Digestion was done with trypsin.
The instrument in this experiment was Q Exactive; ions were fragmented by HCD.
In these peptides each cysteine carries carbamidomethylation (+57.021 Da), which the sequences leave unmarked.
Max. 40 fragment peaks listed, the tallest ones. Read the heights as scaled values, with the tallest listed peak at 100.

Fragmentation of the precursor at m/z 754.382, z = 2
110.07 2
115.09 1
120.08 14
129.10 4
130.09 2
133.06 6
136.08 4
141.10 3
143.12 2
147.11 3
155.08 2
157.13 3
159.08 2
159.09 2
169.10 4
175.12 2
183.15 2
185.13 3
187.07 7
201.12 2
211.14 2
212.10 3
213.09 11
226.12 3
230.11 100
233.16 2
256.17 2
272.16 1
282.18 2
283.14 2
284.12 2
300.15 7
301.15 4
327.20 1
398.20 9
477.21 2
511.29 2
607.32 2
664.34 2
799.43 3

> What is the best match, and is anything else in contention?
#1 GELFGPNGPQLPAPN	very high, 99%

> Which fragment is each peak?
mz,ion
230.11,y2
120.08,imm F
213.09,y2-NH3
398.20,y4
187.07,b2
300.15,b3
133.06,y1
169.10,internal PA
301.15,y3
141.10,internal PA-CO
212.10,y2-H2O
226.12,internal PQ
511.29,y5
284.12,y3-NH3
155.08,internal GP
183.15,internal LP-CO
159.08,a2
211.14,internal LP
283.14,y3-H2O
282.18,internal LPA
607.32,internal PNGPQL
272.16,a3

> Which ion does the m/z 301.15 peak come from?
Peak m/z 301.15 -> y3: the last 3 residues (APN), charge 1+.

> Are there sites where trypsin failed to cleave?
It has none.